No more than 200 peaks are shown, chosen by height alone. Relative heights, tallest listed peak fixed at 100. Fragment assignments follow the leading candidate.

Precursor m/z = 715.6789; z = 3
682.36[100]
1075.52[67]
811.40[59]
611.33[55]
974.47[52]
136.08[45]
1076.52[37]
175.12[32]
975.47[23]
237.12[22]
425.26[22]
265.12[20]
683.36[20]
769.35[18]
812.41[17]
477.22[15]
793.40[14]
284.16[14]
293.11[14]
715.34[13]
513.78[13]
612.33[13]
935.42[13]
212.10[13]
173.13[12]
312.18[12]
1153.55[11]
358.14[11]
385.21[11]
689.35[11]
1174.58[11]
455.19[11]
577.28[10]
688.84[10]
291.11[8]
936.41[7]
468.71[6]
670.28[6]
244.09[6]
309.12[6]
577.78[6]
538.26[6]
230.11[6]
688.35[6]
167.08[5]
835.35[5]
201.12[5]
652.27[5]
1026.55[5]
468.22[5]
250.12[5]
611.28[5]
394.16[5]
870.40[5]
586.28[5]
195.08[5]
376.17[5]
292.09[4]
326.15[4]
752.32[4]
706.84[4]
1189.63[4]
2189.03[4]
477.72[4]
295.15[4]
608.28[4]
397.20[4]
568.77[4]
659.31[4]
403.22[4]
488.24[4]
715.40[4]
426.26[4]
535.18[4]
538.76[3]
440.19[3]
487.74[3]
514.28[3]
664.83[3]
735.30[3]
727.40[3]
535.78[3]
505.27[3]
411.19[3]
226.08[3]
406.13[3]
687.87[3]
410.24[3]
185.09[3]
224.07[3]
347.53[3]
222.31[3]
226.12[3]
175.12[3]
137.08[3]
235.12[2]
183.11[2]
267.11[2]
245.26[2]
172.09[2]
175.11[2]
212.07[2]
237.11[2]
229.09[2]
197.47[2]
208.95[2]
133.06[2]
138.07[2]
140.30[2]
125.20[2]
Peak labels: y1 175.12; y2 312.18; y3 425.26; y5 611.33; y6 682.36; y7 811.40; y8 974.47; y8^2 487.74; y9 1075.52; y9^2 538.26; y10 1174.58; y12^2 688.84; b2 212.10; b3 326.15; b4 440.19; b6 670.28; b7 769.35; b8 870.40; y2-17 295.15; y7-18 793.40; y7-18^2 397.20; b2-17 195.08; b3-17 309.12; b6-18 652.27; b7-17 752.32; b11-18 1153.55; TV-28 internal 173.13; TV-18 internal 183.11; TV internal 201.12; NE-18 internal 226.08; NN internal 229.09; TY-28 internal 237.12; NE internal 244.09; TY internal 265.12; YE internal 293.11; NNE internal 358.14; TYE internal 394.16; TVTT internal 403.22; PNNE internal 455.19; Y immonium 136.08; Y immonium 13C 137.08; y3 13C 426.26; y8^2 13C 488.24; y9^2 13C 538.76; y5 13C 612.33; y6 13C 683.36; y12^2 13C 689.35; y7 13C 812.41; y8 13C 975.47; y9 13C 1076.52
Rank 1: NPNNETVTTVTYEAGELHR
Probability correct: 0.98
Modifications: none; Formula: C90H141N27O34; Mass error: +0.7 ppm; Source protein: RHS repeat protein (THSYN_14500, A0A2K8U8Y4); Protein's organism: Candidatus Thiodictyon; Measured neutral mass: 2144.015 Da; Order not shown by the fragments: N1-P2, E5-T6, G15-E16

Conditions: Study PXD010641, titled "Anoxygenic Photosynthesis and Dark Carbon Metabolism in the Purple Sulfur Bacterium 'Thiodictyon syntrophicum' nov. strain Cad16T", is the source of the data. The origin of the sample is Candidatus Thiodictyon syntrophicum str. Cad16. Conditions of this sample: strain: Cad16T; genome: GCA_002813775.1; material: cells from in situ dialysis bag culture; medium: autotrophic Pfennig's medium II; setting: Lake Cadagno chemocline, in situ. Digest: trypsin. The spectra come from Q Exactive, and fragmentation was by HCD.